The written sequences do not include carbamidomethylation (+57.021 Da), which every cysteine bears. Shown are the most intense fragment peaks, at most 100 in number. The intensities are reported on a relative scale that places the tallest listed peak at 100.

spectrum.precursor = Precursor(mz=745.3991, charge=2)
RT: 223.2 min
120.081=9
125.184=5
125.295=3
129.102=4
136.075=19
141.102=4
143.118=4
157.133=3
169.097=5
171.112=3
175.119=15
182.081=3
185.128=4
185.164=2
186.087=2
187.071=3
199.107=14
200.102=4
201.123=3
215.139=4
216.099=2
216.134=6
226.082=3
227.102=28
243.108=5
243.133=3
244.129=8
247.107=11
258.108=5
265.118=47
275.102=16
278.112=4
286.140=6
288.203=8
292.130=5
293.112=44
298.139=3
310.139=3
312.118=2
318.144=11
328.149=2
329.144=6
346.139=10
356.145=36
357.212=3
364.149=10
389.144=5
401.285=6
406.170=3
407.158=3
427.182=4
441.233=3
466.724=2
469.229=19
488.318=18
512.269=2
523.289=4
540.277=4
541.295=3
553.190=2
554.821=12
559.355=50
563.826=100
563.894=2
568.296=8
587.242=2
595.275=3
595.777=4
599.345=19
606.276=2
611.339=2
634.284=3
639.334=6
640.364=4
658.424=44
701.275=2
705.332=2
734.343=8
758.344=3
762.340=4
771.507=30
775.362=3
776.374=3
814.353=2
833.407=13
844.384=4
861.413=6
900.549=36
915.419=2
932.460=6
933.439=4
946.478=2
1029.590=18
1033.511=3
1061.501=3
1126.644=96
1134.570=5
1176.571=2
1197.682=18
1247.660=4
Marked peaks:
136.08 immonium Y
141.10 internal AP-CO
143.12 internal VA-CO
169.10 internal AP
171.11 internal VA
175.12 y1
199.11 internal PE-CO
201.12 internal SI
215.14 internal EL-CO
227.10 internal PE
243.13 internal EL
265.12 a2
275.10 b2-H2O
288.20 y2
293.11 b2
298.14 internal APE
346.14 b3-H2O
356.15 internal PEE
364.15 b3
401.29 y3
427.18 internal APEE
469.23 internal PEEL
488.32 y4
554.82 y10-H2O++
559.36 y5
563.83 y10++
568.30 internal PEELV
599.35 y11++
639.33 internal PEELVA
658.42 y6
701.28 b6-H2O
771.51 y7
814.35 b7-H2O
900.55 y8
1029.59 y9
1126.64 y10
1197.68 y11
Peptide call: EYAPEELVASIIR - high
PTMs: none | Elemental formula: C67H108N16O22 | Monoisotopic mass: 1488.7824 Da | Cleavages seen: 11 of 12 | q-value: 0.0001 | Observed mass: 1488.784 Da | Order not shown by the fragments: E1-Y2

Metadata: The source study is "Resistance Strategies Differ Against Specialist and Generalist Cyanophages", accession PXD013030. The study examines how naturally resistant marine Synechococcus cyanobacteria resist infection by specialist and generalist cyanophages, and whether resistance acts outside the cell (blocking entry) or inside it (arrest during infection). Proteomics was run on cyanobacterial cultures infected with cyanophages, plus an uninfected culture. Conditions of this sample: organism: Synechococcus; treatment: uninfected. The peptides come from proteins digested with trypsin. Acquired on Q Exactive with HCD.